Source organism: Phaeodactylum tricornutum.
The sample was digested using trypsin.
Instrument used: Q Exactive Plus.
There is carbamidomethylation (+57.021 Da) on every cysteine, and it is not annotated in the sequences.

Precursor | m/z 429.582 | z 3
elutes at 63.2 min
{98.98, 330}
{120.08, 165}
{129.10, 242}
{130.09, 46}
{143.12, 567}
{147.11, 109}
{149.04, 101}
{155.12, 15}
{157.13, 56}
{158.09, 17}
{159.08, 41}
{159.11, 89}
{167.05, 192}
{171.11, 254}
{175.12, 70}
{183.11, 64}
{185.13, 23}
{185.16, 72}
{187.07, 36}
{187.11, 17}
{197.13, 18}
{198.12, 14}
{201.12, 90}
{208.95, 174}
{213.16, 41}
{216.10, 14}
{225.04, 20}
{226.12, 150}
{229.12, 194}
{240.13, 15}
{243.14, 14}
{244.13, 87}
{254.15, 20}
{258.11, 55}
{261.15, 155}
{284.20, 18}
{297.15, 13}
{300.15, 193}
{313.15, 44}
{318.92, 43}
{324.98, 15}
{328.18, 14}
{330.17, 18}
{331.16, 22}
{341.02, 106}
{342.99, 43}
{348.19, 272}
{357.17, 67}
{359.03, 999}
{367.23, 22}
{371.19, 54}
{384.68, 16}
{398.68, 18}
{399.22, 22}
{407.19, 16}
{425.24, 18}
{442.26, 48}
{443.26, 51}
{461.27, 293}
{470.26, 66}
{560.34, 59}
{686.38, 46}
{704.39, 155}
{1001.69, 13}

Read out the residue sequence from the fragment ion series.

The 3+ precursor at m/z 429.582 corresponds to a neutral mass of 1285.724 Da.

y ladder (C-terminus first), start = water + proton (19.018):
y1 147.11: +128.09 = K
y2 261.15: +114.04 = N
y3 348.19: +87.04 = S
y4 461.27: +113.08 = L/I
y5 560.34: +99.07 = V
y7 704.39: +144.05 = a gap (could be G + S, in either order)
Taking the last y ion from MH+ leaves 582.34 = unidentified residues

We read the b series from the N-terminus, starting from a proton (1.007):
b2 171.11: +170.10 = a gap (could be A + V, or G + L/I, in either order)
b3 284.20: +113.09 = L/I
b4 399.22: +115.02 = D
b5 470.26: +71.04 = A

Joining the ladders at b 470.26 and y 704.39: 113.09 = L/I

These singly charged ions give only part of the sequence: {170.10}LDAL{144.05}VLSNK. L stands for leucine or isoleucine, which have the same mass.

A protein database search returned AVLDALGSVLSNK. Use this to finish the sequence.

170.10 Da is AV, whose residues add up to 170.106.
144.05 Da is GS, whose residues add up to 144.053.
Its calculated mass is 1285.724 Da, and the precursor gives 1285.724.

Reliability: 0.99
Matched peaks: 147.11 (y1+), 261.15 (y2+), 348.19 (y3+), 461.27 (y4+), 560.34 (y5+), 704.39 (y7+), 171.11 (b2+), 284.20 (b3+), 399.22 (b4+), 470.26 (b5+), 129.10 (y1-H2O+), 130.09 (y1-NH3+), 243.14 (y2-H2O+), 244.13 (y2-NH3+), 330.17 (y3-H2O+), 331.16 (y3-NH3+), 443.26 (y4-H2O+), 686.38 (y7-H2O+), 143.12 (a2+), 442.26 (a5+), 300.15 (int LDA), 328.18 (int VLD), 357.17 (int DALG)